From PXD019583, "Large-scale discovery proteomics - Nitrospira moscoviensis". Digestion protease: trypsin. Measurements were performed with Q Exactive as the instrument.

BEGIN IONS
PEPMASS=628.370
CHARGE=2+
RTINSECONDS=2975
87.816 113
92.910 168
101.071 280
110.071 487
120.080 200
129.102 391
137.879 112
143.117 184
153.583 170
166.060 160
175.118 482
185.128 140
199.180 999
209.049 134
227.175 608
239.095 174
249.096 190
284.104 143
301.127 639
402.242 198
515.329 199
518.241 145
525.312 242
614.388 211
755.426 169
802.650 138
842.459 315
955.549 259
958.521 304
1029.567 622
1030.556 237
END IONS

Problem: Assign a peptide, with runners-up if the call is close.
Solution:
- LLASEQVIQVR | 99%

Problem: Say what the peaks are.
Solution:
175.12,y1
402.24,y3
515.33,y4
958.52,y8
1029.57,y9
227.18,b2
199.18,a2
185.13,LA internal
101.07,immonium Q

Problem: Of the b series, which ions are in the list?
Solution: b2.

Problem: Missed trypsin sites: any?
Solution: None present.